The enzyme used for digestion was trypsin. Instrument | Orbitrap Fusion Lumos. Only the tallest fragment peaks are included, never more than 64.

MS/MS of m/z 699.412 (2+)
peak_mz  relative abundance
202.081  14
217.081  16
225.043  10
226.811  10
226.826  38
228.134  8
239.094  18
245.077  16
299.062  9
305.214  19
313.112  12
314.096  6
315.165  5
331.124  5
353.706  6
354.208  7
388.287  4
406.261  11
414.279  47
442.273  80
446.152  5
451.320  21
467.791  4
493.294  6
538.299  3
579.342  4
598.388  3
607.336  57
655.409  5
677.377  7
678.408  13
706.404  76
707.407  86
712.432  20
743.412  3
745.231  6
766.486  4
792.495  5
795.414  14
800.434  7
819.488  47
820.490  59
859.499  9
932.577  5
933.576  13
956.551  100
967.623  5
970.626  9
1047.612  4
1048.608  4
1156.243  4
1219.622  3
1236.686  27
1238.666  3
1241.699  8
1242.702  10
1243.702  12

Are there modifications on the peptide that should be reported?
Yes, modified as follows: a TMTpro tag on the N-terminus and a TMTpro tag on K7.

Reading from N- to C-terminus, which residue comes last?
That is lysine (K).

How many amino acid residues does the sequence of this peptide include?
Its length is 7 residues.

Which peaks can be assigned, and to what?
451.320 [y(1) +K(tmtpro)] | 598.388 [y(2) +F] | 655.409 [y(3) +G] | 712.432 [y(4) +G] | 859.499 [y(5) +F] | 956.551 [y(6) +P] | 442.273 [b(1) +(tmtpro)-H] | 743.412 [b(4) +PFG] | 800.434 [b(5) +G] | 414.279 [a(1)] | 305.214 [whole tag]

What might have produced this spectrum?
(tmtpro)-HPFGGFK(tmtpro) - near certain
Likely also present: (tmtpro)-TSNVLINSED (2+), giving 493.294 [b(2)] | 607.336 [b(3)] | 706.404 [b(4)] | 819.488 [b(5)] | 932.577 [b(6)]